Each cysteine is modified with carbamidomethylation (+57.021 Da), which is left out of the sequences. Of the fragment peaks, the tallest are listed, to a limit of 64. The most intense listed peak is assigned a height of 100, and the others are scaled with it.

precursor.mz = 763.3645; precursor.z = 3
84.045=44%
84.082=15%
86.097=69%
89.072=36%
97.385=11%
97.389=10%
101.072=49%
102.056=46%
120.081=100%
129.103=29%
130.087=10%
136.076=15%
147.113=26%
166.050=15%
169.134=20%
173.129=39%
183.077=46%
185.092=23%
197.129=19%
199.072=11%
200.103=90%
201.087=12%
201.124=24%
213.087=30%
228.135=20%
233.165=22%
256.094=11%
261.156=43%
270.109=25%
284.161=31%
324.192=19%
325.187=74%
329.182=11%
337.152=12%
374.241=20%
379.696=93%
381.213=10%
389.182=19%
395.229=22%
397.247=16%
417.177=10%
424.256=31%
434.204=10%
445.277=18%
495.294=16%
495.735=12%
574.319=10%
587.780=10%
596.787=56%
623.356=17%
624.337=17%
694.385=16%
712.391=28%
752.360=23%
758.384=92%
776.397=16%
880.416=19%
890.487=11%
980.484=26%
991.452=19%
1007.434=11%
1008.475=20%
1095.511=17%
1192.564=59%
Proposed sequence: AQPVQVAEGSEPDGFW[Oxidation]EALGGK - 0.90
Molecular formula: C101H150N26O35 | Calculated monoisotopic mass: 2287.0757 Da | Bond coverage: 12 of 21 | Protein's organism: Homo sapiens | Observed mass: 2287.072 Da | Order not fixed by the main ion series: A1-Q2, P3-V6, E8-E11, G14-F15
Marked peaks: 84.045 [imm E-H2O] | 84.082 [imm K-NH3] | 86.097 [imm L/I] | 101.072 [imm Q] | 102.056 [imm E] | 120.081 [imm F] | 129.103 [y1-H2O] | 130.087 [y1-NH3] | 147.113 [y1] | 169.134 [internal-PV-CO] | 183.077 [b2-NH3] | 185.092 [internal-PD-CO] | 197.129 [internal-PV] | 200.103 [b2] | 201.087 [internal-AE] | 213.087 [internal-PD] | 228.135 [internal-VQ] | 261.156 [y3] | 270.109 [internal-PDG] | 325.187 [internal-QPV] | 374.241 [y4] | 379.696 [y7-H2O²⁺] | 417.177 [internal-PDGF] | 424.256 [internal-PVQV] | 445.277 [y5] | 495.294 [internal-PVQVA] | 574.319 [y6] | 587.780 [y11-H2O²⁺] | 596.787 [y11²⁺] | 623.356 [b6] | 624.337 [internal-PVQVAE] | 694.385 [b7] | 758.384 [y7-H2O] | 776.397 [y7] | 980.484 [y9] | 1095.511 [y10] | 1192.564 [y11]

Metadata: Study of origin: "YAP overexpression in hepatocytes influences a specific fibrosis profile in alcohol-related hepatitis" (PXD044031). Species of origin: Homo sapiens. The enzyme used for digestion was trypsin. MS/MS on Q Exactive Plus, fragmentation by HCD.